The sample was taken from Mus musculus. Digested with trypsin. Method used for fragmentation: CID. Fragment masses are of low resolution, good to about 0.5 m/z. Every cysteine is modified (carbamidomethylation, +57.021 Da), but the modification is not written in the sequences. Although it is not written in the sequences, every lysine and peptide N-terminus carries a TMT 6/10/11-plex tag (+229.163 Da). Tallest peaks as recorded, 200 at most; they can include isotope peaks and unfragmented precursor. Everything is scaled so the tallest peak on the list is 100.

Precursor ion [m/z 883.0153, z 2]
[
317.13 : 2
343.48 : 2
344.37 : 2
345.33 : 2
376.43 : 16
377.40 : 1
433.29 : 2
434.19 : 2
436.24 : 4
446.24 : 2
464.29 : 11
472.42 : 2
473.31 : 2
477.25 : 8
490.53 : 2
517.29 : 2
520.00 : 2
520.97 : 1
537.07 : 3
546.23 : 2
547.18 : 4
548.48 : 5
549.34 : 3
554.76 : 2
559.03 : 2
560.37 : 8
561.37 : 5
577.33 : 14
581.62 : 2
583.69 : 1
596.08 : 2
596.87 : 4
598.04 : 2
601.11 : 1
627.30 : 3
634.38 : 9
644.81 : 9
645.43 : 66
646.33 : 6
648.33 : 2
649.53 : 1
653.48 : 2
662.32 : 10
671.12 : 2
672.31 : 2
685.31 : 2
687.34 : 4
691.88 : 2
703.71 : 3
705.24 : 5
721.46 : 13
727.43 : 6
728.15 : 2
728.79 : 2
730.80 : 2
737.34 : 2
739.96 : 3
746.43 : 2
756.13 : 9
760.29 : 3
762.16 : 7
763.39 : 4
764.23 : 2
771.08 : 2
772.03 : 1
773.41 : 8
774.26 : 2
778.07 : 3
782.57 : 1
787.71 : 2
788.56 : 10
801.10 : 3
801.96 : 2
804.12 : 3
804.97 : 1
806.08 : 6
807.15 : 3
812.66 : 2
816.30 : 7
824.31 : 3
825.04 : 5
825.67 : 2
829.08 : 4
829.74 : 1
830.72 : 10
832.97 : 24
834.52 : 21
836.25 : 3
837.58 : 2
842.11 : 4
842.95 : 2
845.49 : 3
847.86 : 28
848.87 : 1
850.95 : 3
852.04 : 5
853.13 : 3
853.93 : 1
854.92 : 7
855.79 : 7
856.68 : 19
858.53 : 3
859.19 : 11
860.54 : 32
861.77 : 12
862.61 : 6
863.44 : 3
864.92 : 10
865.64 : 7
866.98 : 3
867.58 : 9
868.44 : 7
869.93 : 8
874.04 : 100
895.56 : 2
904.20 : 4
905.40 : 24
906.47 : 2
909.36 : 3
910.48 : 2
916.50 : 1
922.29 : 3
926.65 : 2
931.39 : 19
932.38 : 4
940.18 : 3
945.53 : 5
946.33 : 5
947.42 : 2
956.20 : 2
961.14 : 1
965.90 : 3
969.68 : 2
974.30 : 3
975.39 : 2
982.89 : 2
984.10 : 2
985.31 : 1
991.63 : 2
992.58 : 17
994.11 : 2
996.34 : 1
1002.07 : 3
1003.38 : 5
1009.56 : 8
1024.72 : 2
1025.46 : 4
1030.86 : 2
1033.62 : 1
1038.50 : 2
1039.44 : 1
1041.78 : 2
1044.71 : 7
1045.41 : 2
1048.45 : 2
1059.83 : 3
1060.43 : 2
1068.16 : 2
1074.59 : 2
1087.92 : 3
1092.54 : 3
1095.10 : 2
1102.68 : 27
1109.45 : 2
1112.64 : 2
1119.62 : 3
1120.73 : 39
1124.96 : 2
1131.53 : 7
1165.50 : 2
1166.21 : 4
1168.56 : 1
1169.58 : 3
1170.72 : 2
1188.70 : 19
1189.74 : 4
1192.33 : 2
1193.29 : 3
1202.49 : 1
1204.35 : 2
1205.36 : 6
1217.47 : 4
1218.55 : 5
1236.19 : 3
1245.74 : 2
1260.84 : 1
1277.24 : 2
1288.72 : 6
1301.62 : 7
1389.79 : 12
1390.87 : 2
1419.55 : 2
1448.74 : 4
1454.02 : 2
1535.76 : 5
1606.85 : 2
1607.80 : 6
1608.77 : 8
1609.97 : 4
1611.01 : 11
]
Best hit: SFLGSLASQPATK
ID confidence: almost certain, 99%
PTMs: only the fixed ones
Formula: C74[13C]8H135N17[15N]2O23
Theoretical neutral mass: 1764.0187 Da
Precursor mass error: -1.5 ppm
Protein match: Acetyl-CoA acetyltransferase, mitochondrial (Acat1, Q8QZT1)
Location: 51-63
Protein's organism: Mus musculus
Cleavage: one end was not made by the enzyme
Residues the ladder does not order: S1-F2
Peak identities: 376.43 y1, 477.25 y2, 548.48 y3, 645.43 y4, 773.41 y5, 860.54 y6, 1044.71 y8, 1188.70 y10, 464.29 b2, 577.33 b3, 634.38 b4, 721.46 b5, 834.52 b6, 905.40 b7, 992.58 b8, 1120.73 b9, 1288.72 b11, 1389.79 b12, 560.37 b3-NH3, 1102.68 b9-H2O, 436.24 a2, 874.04 precursor-H2O^2, 377.40 y1+i, 646.33 y4+i, 774.26 y5+i, 906.47 b7+i, 1390.87 b12+i